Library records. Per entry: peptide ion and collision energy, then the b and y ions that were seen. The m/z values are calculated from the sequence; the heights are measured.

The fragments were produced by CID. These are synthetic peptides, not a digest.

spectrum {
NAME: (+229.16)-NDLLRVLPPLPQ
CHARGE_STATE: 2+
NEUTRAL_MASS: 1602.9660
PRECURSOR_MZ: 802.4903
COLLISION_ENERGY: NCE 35
# m/z|Int.|assignment
244.129|150|y2
344.213|20|b1
357.213|10|y3
454.266|20|y4
459.240|180|b2
460.290|30|y8 2+
470.793|10|b6 2+
527.335|50|b7 2+
551.319|749|y5
572.324|40|b3
573.374|20|y10 2+
575.861|140|b8 2+
624.387|260|b9 2+
630.887|30|y11 2+
664.403|30|y6
680.929|719|b10 2+
685.408|50|b4
729.456|310|b11 2+
841.509|50|b5
919.572|50|y8
940.578|80|b6
1032.656|40|y9
1053.662|999|b7
1145.740|190|y10
1150.715|40|b8
1247.767|10|b9
1260.767|30|y11
1360.851|559|b10
}

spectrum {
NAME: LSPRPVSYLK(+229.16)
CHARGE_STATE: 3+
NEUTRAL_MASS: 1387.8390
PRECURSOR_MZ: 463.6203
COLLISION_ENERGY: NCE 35
# m/z|Int.|assignment
201.123|90|b2
245.184|30|y2 2+
326.715|30|y3 2+
369.219|10|b7 2+
376.276|230|y1
419.765|20|y5 2+
450.751|80|b8 2+
454.277|60|b4
489.360|80|y2
507.293|100|b9 2+
594.869|999|y8 2+
638.385|20|y9 2+
737.430|10|b7
900.494|30|b8
}

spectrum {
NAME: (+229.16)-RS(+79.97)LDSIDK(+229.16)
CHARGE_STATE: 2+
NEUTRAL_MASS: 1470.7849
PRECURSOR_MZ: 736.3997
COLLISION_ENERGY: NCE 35
# m/z|Int.|assignment
376.276|999|y1
386.271|100|b1
491.303|80|y2
543.768|10|y7 2+
548.766|30|b7 2+
553.270|10|b2
604.387|60|y3
666.354|80|b3
691.419|689|y4
781.381|500|b4
806.446|50|y5
868.413|10|b5
919.530|90|y6
981.497|30|b6
1086.528|50|y7
1096.524|529|b7
}